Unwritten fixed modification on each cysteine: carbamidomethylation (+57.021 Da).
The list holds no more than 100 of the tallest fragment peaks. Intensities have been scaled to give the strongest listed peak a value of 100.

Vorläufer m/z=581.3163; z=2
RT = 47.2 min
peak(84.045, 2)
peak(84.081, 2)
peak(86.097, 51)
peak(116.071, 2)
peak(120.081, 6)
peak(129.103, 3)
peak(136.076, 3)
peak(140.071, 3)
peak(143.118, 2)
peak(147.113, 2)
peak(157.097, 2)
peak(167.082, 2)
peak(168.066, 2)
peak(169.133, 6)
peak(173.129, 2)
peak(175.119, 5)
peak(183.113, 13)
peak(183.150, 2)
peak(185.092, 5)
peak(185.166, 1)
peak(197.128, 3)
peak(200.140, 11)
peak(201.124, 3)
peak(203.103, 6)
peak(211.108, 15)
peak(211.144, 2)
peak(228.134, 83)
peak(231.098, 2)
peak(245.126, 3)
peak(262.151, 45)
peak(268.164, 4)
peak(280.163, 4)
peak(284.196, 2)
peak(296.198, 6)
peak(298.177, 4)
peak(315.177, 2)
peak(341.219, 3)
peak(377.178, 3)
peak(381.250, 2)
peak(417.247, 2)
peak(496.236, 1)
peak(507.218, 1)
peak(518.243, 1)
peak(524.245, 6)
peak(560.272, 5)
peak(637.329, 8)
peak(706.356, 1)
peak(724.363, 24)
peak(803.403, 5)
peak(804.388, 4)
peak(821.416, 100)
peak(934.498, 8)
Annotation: y1 +R = 175.119; y2 +S = 262.151; y3 +D = 377.178; y4 +F = 524.245; y5 +L = 637.329; y6 +S = 724.363; y7 +P = 821.416; y8 +L = 934.498; b2 +LN = 228.134; b3 +L = 341.219; y2-NH3 = 245.126; y4-NH3 = 507.218; y6-H2O = 706.356; y7-H2O = 803.403; y7-NH3 = 804.388; b2-NH3 = 211.108; a2 = 200.140; int(PS-CO) = 157.097; int(PS-H2O) = 167.082; int(SL-CO) = 173.129; int(SL-H2O) = 183.113; int(LP-CO) = 183.150; int(PS) = 185.092; int(SL) = 201.124; int(LP) = 211.144; int(LPS-H2O) = 280.163; int(LPS) = 298.177; int(PSLFD) = 560.272; L/I immonium = 86.097; F immonium = 120.081
Suggested sequence: LNLPSLFDSR
Conf.: 0.99
Chemical formula: C52H84N14O16; Calculated mass: 1160.6190 Da; Intensity explained: 88%; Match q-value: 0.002; Species: Mus musculus; Order not fixed by the main ion series: L1-N2

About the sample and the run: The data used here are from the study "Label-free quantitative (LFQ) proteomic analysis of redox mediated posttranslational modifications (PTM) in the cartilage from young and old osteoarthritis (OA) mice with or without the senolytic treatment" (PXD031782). Material from Mus musculus was analysed. Sample conditions: strain: C57BL/6; material: knee joint cartilage; health: osteoarthritis (anterior cruciate ligament transection). The peptides result from digestion with trypsin. Analysis was carried out on Q Exactive HF.